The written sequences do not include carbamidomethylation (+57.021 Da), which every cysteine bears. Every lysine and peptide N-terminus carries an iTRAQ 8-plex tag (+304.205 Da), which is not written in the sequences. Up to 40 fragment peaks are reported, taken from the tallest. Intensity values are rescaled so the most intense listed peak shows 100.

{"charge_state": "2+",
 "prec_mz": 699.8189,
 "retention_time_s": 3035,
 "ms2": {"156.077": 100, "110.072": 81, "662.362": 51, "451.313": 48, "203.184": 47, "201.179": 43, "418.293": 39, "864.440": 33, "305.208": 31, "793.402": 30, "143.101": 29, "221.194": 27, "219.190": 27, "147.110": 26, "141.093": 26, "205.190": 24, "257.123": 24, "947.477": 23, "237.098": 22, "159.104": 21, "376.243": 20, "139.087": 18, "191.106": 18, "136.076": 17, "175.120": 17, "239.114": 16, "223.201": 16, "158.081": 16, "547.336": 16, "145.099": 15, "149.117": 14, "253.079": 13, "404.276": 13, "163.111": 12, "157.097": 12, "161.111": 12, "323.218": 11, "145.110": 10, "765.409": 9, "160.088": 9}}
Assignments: y1+ = 156.077; y2+ = 257.123; b1+ = 418.293; b2+ = 547.336; b3+ = 662.362; b4+ = 793.402; b5+ = 864.440; y2-H2O+ = 239.114; b6-CH4SO+ = 947.477; a4+ = 765.409; immonium H = 110.072; whole tag = 305.208
ID: IEDMAM(ox)MTH, probability 35%; or LEDMAM(ox)MTH, probability 35%; or IEDMAMM(ox)TH, probability 30%
Precursor neutral mass: 1397.623 Da

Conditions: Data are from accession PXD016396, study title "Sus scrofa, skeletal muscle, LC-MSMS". Organism: Sus scrofa domesticus. Recorded for this sample: run type: fraction series; strain: Duroc x Landrace x Large White crossbred; material: longissimus dorsi skeletal muscle; multiplexed diets: control (1.31% lysine), lysine deficiency (0.83% lysine), lysine rescue, pooled reference; fraction: 12. Digestion was done with trypsin. The instrument was Orbitrap Fusion, and the fragmentation method was HCD.